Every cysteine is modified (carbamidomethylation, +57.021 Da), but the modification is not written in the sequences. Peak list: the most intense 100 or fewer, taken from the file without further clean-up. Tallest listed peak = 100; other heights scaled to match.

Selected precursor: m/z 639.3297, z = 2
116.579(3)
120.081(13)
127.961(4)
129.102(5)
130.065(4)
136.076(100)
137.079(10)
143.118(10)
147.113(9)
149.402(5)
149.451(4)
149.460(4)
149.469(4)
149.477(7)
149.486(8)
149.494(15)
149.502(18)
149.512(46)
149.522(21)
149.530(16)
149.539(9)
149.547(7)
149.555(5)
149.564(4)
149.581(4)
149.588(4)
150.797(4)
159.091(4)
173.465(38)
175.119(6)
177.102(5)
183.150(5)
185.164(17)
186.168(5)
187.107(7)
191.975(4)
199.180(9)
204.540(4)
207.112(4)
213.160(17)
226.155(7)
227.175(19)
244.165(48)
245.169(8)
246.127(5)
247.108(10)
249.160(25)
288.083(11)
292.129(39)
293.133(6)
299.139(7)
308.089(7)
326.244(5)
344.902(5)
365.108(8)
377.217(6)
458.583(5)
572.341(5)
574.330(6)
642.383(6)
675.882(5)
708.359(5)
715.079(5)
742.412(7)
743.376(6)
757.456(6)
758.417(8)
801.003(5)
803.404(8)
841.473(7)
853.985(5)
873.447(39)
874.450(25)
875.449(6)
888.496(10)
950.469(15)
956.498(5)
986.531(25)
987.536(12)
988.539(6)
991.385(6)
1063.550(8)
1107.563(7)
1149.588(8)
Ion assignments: 129.102 = y1-18, 136.076 = Imm-Y, 137.079 = Imm-Y+i, 147.113 = y1, 159.091 = Imm-W, 226.155 = y2-18, 244.165 = y2, 245.169 = y2+i, 292.129 = b3, 293.133 = b3+i, 572.341 = y5, 758.417 = y6, 873.447 = y7, 874.450 = y7+i, 875.449 = y7+2i, 986.531 = y8, 987.536 = y8+i, 988.539 = y8+2i, 1149.588 = y9
Hits:
  GAYIDWNTLPK (prob. 99%)
Modified residues: none | Chemical formula: C60H88N14O17 | Theoretical neutral mass: 1276.6452 Da | Share of listed intensity explained: 39% | Cleavages seen: 7 of 10 | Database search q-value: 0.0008 | Order not shown by the fragments: G1-A2, N7-L9

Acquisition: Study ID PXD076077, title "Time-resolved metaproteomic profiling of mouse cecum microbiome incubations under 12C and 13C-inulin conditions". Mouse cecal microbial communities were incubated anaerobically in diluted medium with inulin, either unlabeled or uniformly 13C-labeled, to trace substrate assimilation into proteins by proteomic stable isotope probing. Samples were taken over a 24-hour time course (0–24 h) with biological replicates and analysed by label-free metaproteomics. Protease for the digest: trypsin. For these measurements the instrument was Orbitrap Fusion and fragmentation was done by HCD.